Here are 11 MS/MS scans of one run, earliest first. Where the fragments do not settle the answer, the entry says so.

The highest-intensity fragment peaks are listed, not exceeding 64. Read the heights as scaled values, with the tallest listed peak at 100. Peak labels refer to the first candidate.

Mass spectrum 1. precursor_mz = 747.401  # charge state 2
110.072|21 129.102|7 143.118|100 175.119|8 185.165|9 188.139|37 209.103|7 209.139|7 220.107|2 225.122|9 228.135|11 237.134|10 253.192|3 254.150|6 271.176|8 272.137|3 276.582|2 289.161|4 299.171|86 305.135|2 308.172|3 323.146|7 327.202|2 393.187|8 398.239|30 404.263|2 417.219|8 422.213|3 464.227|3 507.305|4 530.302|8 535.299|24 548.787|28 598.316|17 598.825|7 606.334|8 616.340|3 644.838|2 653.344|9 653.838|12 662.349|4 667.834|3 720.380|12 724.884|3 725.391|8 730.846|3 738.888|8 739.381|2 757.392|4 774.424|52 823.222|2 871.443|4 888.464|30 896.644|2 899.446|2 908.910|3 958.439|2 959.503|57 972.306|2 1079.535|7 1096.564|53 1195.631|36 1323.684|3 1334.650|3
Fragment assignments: y1 = 175.12; y2 = 289.16; y3 = 417.22; y4 = 530.30; y6 = 774.42; y7 = 888.46; y8 = 959.50; y9 = 1096.56; y9^2 = 548.79; y10 = 1195.63; y10^2 = 598.32; y11 = 1323.68; y11^2 = 662.35; b2 = 299.17; b3 = 398.24; b4 = 535.30; b5 = 606.33; b6 = 720.38; y2-NH3 = 272.14; y6-NH3 = 757.39; y7-NH3 = 871.44; y9-NH3 = 1079.54; y11-NH3^2 = 653.84; a1 = 143.12; a2 = 271.18; a4 = 507.31; precursor-NH3^2 = 738.89; HA internal = 209.10; VH-CO internal = 209.14; QV internal = 228.14; VH internal = 237.13; VHA internal = 308.17; HAN internal = 323.15; VHAN internal = 422.21; imm H = 110.07
Putative peptide: (cam)-IQVHANPFLQNR
ID confidence: 0.90
Monoisotopic mass: 1492.7899 Da
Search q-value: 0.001
Protein: Vitellogenin (NEMVEDRAFT_v1g205229, A7S177)
Taxon: Nematostella vectensis
Order taken from the database: P7-F8

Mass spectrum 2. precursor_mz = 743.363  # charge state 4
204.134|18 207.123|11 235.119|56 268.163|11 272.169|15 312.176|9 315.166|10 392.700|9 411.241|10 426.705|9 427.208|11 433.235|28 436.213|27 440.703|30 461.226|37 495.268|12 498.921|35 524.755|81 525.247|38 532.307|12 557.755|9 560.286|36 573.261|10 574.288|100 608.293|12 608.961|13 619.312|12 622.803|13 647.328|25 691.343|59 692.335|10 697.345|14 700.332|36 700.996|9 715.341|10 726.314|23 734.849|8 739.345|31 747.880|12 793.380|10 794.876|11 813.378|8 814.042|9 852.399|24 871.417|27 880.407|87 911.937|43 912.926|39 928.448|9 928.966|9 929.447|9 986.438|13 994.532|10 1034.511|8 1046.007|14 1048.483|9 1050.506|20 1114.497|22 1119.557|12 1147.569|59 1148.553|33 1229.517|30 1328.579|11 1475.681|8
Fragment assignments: y2 = 204.13; y4 = 433.24; y5 = 532.31; y6 = 647.33; y7^2 = 392.70; y8 = 871.42; y8^2 = 436.21; y9 = 986.44; y11 = 1114.50; y11^2 = 557.76; y12 = 1229.52; y13 = 1328.58; y14 = 1475.68; y15^2 = 794.88; y17^2 = 911.94; y17^3 = 608.29; y20^3 = 697.35; b7 = 880.41; b7^2 = 440.70; b9 = 1048.48; b9^2 = 524.76; b10 = 1147.57; b10^2 = 574.29; b11^2 = 622.80; b12^2 = 691.34; b12^3 = 461.23; b13^2 = 747.88; b13^3 = 498.92; b16^2 = 928.45; b16^3 = 619.31; b19^3 = 700.33; b22^3 = 813.38; y3-NH3 = 315.17; y8-H2O^2 = 427.21; b6-NH3 = 726.31; HP-CO internal = 207.12; HP internal = 235.12; PAV internal = 268.16; PHLF internal = 495.27
Putative peptide: RPSEIC(cam)HPAVPHLFVDGADSHDVTQGK as its M+1 isotope
ID confidence: 0.99
Monoisotopic mass: 2968.4250 Da
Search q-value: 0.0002
Protein: Calpain-6 (NEMVEDRAFT_v1g191580, A7SN59)
Taxon: Nematostella vectensis
Order taken from the database: R1-H7, P8-A9, G17-A18, T24-Q25, G26-K27

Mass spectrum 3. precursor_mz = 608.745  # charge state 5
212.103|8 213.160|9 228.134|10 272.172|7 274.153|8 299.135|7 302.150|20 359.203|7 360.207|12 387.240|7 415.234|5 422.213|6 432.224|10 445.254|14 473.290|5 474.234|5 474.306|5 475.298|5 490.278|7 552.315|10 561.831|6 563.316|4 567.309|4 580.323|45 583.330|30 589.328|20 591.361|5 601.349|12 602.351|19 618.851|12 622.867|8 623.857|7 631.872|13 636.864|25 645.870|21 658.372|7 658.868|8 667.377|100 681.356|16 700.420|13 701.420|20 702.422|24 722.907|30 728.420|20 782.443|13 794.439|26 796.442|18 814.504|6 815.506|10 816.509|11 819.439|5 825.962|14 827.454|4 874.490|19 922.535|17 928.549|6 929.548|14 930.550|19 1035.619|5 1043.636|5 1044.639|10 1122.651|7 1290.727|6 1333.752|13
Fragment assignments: y4 = 552.32; y5 = 681.36; y6 = 794.44; y8 = 1035.62; y9 = 1122.65; y9^2 = 561.83; y10^2 = 618.85; y11 = 1333.75; y11^2 = 667.38; y11^3 = 445.25; y14^2 = 825.96; y15^2 = 874.49; y15^3 = 583.33; b2 = 213.16; b5 = 591.36; b6 = 728.42; b9^2 = 490.28; b11^2 = 589.33; b12 = 1290.73; b12^2 = 645.87; b14^2 = 722.91; b15^2 = 796.44; y11-H2O^2 = 658.37; y11-NH3^2 = 658.87; b11-H2O^2 = 580.32; b12-H2O^2 = 636.86; PN internal = 212.10; PNS internal = 299.14; PGF internal = 302.15; IPGF internal = 415.23; PPGPTI internal = 563.32
Putative peptide: VILHQHPPGPTIPGFLPNSLKLETYLR as its M+2 isotope
ID confidence: 0.99
Monoisotopic mass: 3036.6913 Da
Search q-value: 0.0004
Protein: Failed axon connections homolog (NEMVEDRAFT_v1g98829, A7RZI7)
Taxon: Nematostella vectensis
Order taken from the database: V1-I2, L3-Q5, P7-G9, P10-T11, L20-K21, T24-R27

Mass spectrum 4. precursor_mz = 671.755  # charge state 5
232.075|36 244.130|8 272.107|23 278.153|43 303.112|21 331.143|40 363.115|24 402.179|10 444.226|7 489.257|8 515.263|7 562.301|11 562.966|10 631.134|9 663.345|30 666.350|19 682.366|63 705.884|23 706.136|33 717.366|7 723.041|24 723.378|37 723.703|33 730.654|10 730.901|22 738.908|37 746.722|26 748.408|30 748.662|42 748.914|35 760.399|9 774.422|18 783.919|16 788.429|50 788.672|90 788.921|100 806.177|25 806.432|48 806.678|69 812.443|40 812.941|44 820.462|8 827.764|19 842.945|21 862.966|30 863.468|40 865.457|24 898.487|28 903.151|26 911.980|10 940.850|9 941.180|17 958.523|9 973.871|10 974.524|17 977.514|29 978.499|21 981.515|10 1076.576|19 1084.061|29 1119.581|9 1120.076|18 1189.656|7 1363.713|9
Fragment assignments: y2 = 278.15; y5 = 663.35; y7 = 863.47; y8 = 977.51; y8^2 = 489.26; y9 = 1076.58; y10 = 1189.66; y13^2 = 774.42; y14^2 = 842.95; y14^3 = 562.30; y18^2 = 1084.06; y18^3 = 723.04; y19^2 = 1119.58; y19^3 = 746.72; y21^3 = 827.76; y22^3 = 865.46; y23^3 = 903.15; y24^3 = 940.85; y25^3 = 973.87; b3 = 363.12; AC(cam)A internal = 303.11; C(cam)AV internal = 331.14; AC(cam)AV internal = 402.18; C(cam)AVL internal = 444.23; y18^3 iso1 = 723.38; y24^3 iso1 = 941.18; y19^2 iso1 = 1120.08
Putative peptide: MAC(cam)AVLLLDKAPTFHHMQVLVNTVKQEMK as its M+2 isotope
ID confidence: 0.99
Monoisotopic mass: 3351.7328 Da
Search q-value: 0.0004
Protein: Vitellogenin (NEMVEDRAFT_v1g205229, A7S177)
Taxon: Nematostella vectensis
Order taken from the database: M1-C3, D9-K10, P12-H15, M17-V19, T23-V24, K25-E27, M28-K29

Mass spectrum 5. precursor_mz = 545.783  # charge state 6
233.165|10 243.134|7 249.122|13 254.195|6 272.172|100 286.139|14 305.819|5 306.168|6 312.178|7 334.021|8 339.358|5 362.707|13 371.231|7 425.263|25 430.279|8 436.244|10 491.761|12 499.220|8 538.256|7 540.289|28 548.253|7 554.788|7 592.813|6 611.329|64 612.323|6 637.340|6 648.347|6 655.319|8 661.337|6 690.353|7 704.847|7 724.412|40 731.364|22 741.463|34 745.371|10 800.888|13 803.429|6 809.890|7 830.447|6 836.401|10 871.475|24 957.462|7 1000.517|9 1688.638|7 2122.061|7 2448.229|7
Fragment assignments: y2 = 312.18; y3 = 425.26; y4 = 540.29; y5 = 611.33; y5^2 = 306.17; y6 = 724.41; y6^2 = 362.71; y7 = 871.48; y7^2 = 436.24; y8 = 1000.52; y10^2 = 592.81; b3 = 286.14; y8-H2O^2 = 491.76; y11-NH3^2 = 648.35; LE internal = 243.13
Putative peptide: GVEVVSDVHPDHAHILSYQALEFLADLHR as its M+2 isotope
ID confidence: 0.90
Monoisotopic mass: 3266.6473 Da
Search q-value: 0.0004
Protein: Malate synthase (NEMVEDRAFT_v1g160432, A7RM90)
Taxon: Nematostella vectensis
Order taken from the database: G1-E3, V4-Q19, A20-L21, H28-R29

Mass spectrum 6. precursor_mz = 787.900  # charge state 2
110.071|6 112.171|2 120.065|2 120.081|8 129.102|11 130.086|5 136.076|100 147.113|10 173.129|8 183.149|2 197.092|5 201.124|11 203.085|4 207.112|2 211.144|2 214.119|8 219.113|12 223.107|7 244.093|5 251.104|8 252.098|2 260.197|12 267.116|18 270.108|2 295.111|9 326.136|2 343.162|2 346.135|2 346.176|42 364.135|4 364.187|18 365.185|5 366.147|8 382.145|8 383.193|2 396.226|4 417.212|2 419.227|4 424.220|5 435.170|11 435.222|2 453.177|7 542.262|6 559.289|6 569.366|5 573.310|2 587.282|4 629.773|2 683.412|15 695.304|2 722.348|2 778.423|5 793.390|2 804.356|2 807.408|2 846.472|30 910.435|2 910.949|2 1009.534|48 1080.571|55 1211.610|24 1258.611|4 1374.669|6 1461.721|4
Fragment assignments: y1 = 147.11; y2 = 260.20; y5 = 569.37; y6 = 683.41; y7 = 846.47; y8 = 1009.53; y9 = 1080.57; y10 = 1211.61; y11 = 1374.67; y12 = 1461.72; b2 = 201.12; b3 = 364.19; y1-H2O = 129.10; y1-NH3 = 130.09; y12-H2O^2 = 722.35; b3-H2O = 346.18; a2 = 173.13; MA internal = 203.09; SY-CO internal = 223.11; SY internal = 251.10; YM-CO internal = 267.12; YM internal = 295.11; SYM-H2O internal = 364.14; YMA internal = 366.15; SYM internal = 382.15; NN(-nh3)LV internal = 424.22; SYMA internal = 453.18; imm Y = 136.08
Putative peptide: LSYMAYYNN(-nh3)LVLK
ID confidence: 0.60
Not ruled out: LSYMAYYN(-nh3)NLVLK, 0.10; something unlisted, 0.30

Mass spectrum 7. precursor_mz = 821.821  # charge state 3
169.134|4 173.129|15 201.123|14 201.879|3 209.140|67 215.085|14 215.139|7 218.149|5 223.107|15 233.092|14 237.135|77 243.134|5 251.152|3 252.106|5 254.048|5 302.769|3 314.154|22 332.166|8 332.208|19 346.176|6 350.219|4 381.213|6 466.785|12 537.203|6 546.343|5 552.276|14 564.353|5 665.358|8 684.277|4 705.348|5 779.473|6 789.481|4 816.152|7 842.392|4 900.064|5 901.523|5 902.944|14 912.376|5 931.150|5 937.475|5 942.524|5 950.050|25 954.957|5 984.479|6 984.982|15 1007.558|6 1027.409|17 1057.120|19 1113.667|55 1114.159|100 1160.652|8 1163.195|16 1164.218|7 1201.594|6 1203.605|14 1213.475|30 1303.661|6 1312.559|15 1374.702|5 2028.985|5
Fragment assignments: y2 = 218.15; y3 = 381.21; y5 = 552.28; y6 = 665.36; y9 = 1007.56; y16^2 = 901.52; y17^2 = 950.05; y19^2 = 1057.12; y20^2 = 1113.67; y21^2 = 1163.20; b2 = 237.14; b3 = 350.22; b5 = 564.35; y2-NH3 = 201.12; b3-H2O = 332.21; b5-H2O = 546.34; b20-H2O^2 = 1114.16; a2 = 209.14; LT internal = 215.14
Putative peptide: HVLTIPPRTTIILTQLIGNYAK as its M+1 isotope
ID confidence: 0.90
Monoisotopic mass: 2461.4421 Da
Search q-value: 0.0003
Order taken from the database: T4-I5, P7-L13, T14-L16, G18-N19, A21-K22

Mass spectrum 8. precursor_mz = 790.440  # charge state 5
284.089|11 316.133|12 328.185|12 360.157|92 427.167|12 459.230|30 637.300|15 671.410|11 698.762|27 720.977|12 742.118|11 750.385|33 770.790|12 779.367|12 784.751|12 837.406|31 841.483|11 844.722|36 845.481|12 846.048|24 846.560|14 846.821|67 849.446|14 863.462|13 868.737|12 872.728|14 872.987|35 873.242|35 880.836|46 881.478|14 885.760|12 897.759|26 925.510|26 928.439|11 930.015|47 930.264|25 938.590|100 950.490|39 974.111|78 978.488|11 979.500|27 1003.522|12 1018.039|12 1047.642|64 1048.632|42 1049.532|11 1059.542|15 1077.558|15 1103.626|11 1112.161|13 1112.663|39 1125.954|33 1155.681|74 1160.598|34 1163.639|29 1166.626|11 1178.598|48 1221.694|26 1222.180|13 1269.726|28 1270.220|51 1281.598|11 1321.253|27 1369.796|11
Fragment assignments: y13^2 = 720.98; y15^2 = 846.05; y17^2 = 938.59; y18^2 = 974.11; y19^2 = 1047.64; y19^3 = 698.76; y20^2 = 1112.16; y21^2 = 1155.68; y21^3 = 770.79; y23^2 = 1269.73; y23^3 = 846.82; y25^2 = 1369.80; b3 = 360.16; b4 = 459.23; PMS internal = 316.13; VEV internal = 328.19; y20^2 iso1 = 1112.66; y23^2 iso1 = 1270.22
Putative peptide: MVEVLAEEAHVVTPMSEFAGQIHAIVKQKLVLLSTK as its M+2 isotope
ID confidence: 0.90
Monoisotopic mass: 3945.1472 Da
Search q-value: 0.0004
Protein: Vitellogenin (NEMVEDRAFT_v1g205229, A7S177)
Taxon: Nematostella vectensis
Order taken from the database: M1-E3, L5-V11, V12-T13, P14-M15, G20-Q21, I22-H23, A24-K36

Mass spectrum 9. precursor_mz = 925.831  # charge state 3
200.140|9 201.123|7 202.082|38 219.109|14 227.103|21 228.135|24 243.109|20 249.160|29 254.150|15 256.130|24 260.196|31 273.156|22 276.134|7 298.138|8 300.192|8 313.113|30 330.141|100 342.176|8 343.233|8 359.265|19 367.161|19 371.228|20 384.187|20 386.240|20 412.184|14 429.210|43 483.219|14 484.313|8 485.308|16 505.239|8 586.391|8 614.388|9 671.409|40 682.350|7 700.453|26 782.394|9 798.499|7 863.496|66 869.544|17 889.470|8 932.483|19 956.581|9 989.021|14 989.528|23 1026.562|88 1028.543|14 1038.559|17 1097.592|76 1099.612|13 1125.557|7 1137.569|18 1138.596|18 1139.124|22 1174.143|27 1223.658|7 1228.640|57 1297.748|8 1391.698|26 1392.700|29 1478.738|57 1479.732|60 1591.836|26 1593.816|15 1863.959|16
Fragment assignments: y2 = 260.20; y3 = 359.27; y5 = 586.39; y7 = 863.50; y8 = 1026.56; y9 = 1097.59; y10 = 1228.64; y11 = 1391.70; y12 = 1478.74; y13 = 1591.84; y15 = 1863.96; y15^2 = 932.48; y16^2 = 989.02; y17^2 = 1038.56; y20^2 = 1174.14; y21^2 = 1223.66; b2 = 202.08; b3 = 330.14; b4 = 429.21; b12 = 1297.75; b3-NH3 = 313.11; b4-NH3 = 412.18; b5-NH3 = 483.22; b7-H2O = 682.35; b8-NH3 = 782.39; QV-CO internal = 200.14; SL internal = 201.12; QV internal = 228.14; NQ internal = 243.11; SK(cam) internal = 273.16; SLV internal = 300.19; NQV internal = 342.18; VASL internal = 371.23; ISK(cam) internal = 386.24; VISK(cam) internal = 485.31; YNNL internal = 505.24; y16^2 iso1 = 989.53; y11 iso1 = 1392.70; y12 iso1 = 1479.73
Putative peptide: SNQVASLVISK(cam)LSYMAYYNNLVLK
ID confidence: 0.70
Not ruled out: something unlisted, 0.30

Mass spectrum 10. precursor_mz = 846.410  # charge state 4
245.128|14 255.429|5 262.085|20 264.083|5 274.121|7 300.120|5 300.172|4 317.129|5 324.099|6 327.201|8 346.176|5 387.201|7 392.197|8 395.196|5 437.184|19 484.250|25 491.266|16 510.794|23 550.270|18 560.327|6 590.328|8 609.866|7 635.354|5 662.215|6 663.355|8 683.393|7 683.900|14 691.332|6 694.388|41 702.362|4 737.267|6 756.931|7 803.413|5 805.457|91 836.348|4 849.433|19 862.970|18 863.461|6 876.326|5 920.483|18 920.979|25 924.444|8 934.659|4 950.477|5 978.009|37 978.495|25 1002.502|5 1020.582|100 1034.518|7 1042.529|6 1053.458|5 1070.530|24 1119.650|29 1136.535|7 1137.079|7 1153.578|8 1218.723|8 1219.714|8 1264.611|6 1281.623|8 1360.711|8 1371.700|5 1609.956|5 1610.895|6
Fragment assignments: y3 = 387.20; y4 = 484.25; y6 = 694.39; y9 = 1020.58; y9^2 = 510.79; y10 = 1119.65; y10^2 = 560.33; y11 = 1218.72; y11^2 = 609.87; y12^2 = 683.39; y13^2 = 756.93; y14^2 = 805.46; y15^2 = 862.97; y16^2 = 920.48; y17^2 = 978.01; y19^2 = 1070.53; b4 = 550.27; b5 = 663.36; b6 = 849.43; b7 = 950.48; a5 = 635.35; PF internal = 245.13; TC(cam) internal = 262.09; C(cam)L internal = 274.12; LW internal = 300.17; MGQ internal = 317.13; YC(cam) internal = 324.10; PTK internal = 327.20; PFF internal = 392.20; LYC(cam) internal = 437.18; PFFV internal = 491.27; y12^2 iso1 = 683.90; y16^2 iso1 = 920.98
Putative peptide: LLYC(cam)LWTC(cam)MGQDDDPFFVVPTKPLPPDR as its M+2 isotope
ID confidence: 0.98
Monoisotopic mass: 3379.6080 Da
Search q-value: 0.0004
Order taken from the database: L1-C4, C8-M9, G10-Q11, P20-K22, P23-L24, P26-R28

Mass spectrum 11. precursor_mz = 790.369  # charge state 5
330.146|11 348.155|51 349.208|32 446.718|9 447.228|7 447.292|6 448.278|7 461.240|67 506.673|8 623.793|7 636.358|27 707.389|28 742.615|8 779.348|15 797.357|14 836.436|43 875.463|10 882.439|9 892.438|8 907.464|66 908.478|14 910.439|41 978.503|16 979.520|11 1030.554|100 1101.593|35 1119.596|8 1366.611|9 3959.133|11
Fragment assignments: y3 = 349.21; y4 = 448.28; y6 = 636.36; y7 = 707.39; y8 = 836.44; y9 = 907.46; y10 = 978.50; y13 = 1366.61; b7 = 797.36; b8 = 910.44; b7-H2O = 779.35; b8-H2O = 892.44; b8-H2O^2 = 446.72; a8 = 882.44
Putative peptide: GHVTWDTLMAANLGYMVALMYNQNNC(cam)AAEASTVTTK as its M+1 isotope
ID confidence: 0.40
Not ruled out: GHVTWDTLMAAN(deam)LGYMVALMYNQNNC(cam)AAEASTVTTK, 0.15; GHVTWDTLMAANLGYMVALMYN(deam)QNNC(cam)AAEASTVTTK, 0.15; GHVTWDTLMAANLGYMVALMYNQN(deam)NC(cam)AAEASTVTTK, 0.10; something unlisted, 0.20

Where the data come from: Organism: Nematostella vectensis. Proteolysis was carried out with trypsin. Which instrument and fragmentation? Q Exactive and HCD.